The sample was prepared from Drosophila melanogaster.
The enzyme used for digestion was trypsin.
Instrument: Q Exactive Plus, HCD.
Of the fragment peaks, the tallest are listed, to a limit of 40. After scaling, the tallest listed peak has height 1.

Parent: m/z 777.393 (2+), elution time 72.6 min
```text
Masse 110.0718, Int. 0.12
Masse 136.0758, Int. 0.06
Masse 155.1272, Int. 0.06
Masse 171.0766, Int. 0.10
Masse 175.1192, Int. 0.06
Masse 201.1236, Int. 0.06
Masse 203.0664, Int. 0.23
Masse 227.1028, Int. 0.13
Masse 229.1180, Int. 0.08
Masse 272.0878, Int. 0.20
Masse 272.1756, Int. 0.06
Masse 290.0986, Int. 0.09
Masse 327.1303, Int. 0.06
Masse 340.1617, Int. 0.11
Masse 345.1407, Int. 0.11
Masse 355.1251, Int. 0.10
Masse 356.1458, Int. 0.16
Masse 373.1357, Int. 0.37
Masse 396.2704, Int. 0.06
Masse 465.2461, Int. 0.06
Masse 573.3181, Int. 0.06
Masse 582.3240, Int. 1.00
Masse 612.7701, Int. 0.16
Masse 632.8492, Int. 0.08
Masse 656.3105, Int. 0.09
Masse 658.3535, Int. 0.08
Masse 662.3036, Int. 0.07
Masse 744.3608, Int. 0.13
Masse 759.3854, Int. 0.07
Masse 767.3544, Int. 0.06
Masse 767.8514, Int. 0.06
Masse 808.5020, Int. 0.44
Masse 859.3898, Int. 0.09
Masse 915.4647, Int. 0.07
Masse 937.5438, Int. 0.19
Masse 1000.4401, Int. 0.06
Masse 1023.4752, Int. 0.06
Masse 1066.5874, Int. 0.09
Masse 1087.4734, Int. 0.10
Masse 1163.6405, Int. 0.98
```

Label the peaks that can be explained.
155.1272 is y1 +K[Label:13C(6)15N(2)], 396.2704 is y4 +AGI, 808.5020 is y8, 937.5438 is y9 +E, 1066.5874 is y10 +E, 1163.6405 is y11 +P, 582.3240 is y11++, 632.8492 is y12++ +T, 203.0664 is b2 +SD, 290.0986 is b3 +S, 573.3181 is y11-H2O++, 272.0878 is b3-H2O, 373.1357 is b4-H2O, 227.1028 is internal PE, 356.1458 is internal PEE

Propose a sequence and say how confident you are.
SDSTPEEPTTLAGIK[Label:13C(6)15N(2)] (0.99)

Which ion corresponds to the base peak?
Identity of m/z 582.3240: y11++ - the last 11 residues (PEEPTTLAGIK), charge 2+.